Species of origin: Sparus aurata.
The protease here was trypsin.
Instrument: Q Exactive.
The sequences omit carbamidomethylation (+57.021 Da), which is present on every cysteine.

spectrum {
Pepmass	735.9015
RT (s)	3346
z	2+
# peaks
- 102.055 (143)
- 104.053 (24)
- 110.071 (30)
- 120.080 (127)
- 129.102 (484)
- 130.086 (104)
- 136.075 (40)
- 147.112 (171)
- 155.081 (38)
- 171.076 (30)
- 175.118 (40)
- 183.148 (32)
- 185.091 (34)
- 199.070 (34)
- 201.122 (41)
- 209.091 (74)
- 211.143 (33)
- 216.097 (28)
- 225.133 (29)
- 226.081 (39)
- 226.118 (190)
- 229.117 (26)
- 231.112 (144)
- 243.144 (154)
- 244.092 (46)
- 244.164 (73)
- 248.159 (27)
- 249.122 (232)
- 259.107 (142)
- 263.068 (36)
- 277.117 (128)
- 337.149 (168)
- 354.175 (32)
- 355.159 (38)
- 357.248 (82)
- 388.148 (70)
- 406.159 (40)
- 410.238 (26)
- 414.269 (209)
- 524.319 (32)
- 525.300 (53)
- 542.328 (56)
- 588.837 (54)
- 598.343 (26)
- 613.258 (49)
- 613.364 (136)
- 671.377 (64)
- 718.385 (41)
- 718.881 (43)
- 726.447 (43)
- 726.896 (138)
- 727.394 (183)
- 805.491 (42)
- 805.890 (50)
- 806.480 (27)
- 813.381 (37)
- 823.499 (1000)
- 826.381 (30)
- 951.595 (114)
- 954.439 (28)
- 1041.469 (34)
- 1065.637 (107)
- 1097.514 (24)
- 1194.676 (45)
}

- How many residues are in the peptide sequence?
  13 residues long.

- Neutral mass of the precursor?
  Multiplying (m/z − 1.00728) by 2 gives a neutral mass of 1469.788 Da.

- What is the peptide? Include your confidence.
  {"EFENKPLAQGPLK": "99%"}

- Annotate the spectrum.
  a1	102.055
immonium F	120.080
y1-H2O	129.102
y1-NH3	130.086
y1	147.112
int GP	155.081
int PL-CO	183.148
int PL	211.143
int EN-CO	216.097
int EN-H2O	226.081
int NK	243.144
int EN	244.092
a2	249.122
b2-H2O	259.107
b2	277.117
int AQGP	354.175
y3	357.248
b3-H2O	388.148
b3	406.159
int PLAQ	410.238
y4	414.269
y5-NH3	525.300
y5	542.328
y11-H2O²⁺	588.837
y6	613.364
y12²⁺	671.377
y7	726.447
precursor-H2O²⁺	726.896
precursor-H2O²⁺ 13C	727.394
y8-NH3	806.480
y8	823.499
y9	951.595
y10	1065.637
b10-NH3	1097.514
y11	1194.676

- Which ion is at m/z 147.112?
  The ion y1 accounts for m/z 147.112: the last residue (K), charge 1+.

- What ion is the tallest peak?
  The ion at m/z 823.499 is y8, corresponding to the last 8 residues (PLAQGPLK), charge 1+.

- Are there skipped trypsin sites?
  Zero missed sites.

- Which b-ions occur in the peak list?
  b2 and b3.